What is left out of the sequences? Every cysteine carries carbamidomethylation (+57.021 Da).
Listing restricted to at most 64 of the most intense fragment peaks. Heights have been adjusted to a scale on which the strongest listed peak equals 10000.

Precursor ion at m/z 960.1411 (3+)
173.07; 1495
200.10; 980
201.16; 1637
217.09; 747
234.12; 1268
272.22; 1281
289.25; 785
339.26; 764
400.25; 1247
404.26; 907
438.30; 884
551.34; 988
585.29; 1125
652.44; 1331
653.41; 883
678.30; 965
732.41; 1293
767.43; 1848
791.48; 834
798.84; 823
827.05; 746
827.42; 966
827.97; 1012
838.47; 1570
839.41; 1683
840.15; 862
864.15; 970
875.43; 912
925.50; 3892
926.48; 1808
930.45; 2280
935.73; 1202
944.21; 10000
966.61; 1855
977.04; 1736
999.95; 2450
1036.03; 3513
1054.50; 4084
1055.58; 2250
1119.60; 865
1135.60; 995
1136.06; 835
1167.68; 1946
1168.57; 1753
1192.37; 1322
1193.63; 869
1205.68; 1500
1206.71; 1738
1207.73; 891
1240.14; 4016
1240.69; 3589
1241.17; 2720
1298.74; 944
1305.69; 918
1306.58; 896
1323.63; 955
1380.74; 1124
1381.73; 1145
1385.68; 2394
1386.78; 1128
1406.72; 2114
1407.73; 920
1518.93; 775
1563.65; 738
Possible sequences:
* LGPVAFFSQSGTMGISMLESADTFGLSK - 99%
PTMs: none | Molecular formula: C128H200N30O41S2 | Monoisotopic mass: 2877.3929 Da | Matched intensity: 42% | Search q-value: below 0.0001 | Protein: 3-hydroxypropionate--CoA ligase [ADP-forming] (Nmar_1309, A9A2G6) | Residues: 402-429 | Measured neutral mass: 2877.401 Da | Stretches of unproven order: L1-A5, S8-Q9, S10-M13, G25-L26, S27-K28
Fragment matches: y10 1054.50, y9 925.50, y13 1385.68, b9-NH3 930.45, y10 13C 1055.58, y11 1167.68, y19²⁺ 966.61, y7 767.43, y9 13C 926.48, y11 13C 1168.57, y8 838.47, y6 652.44, b7 732.41, y2 234.12, b14 13C 1381.73, y13 13C 1386.78, b6 585.29, b14 1380.74, y5 551.34, b13 1323.63, y12 1298.74, b13-H2O 1305.69, y4 404.26, b13-H2O 13C 1306.58, b5 438.30, a4 339.26, y2-NH3 217.09, b16-NH3 1563.65

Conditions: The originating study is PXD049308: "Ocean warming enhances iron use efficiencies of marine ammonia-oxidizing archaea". This sample is of Nitrosopumilus maritimus SCM1 origin. Sample conditions: strain: SCM1; material: whole cells; medium: trace metal clean medium with 1 mM ammonia. The proteins were cleaved with trypsin. Data acquired on Orbitrap Fusion. Fragment tolerance: 0.5 m/z.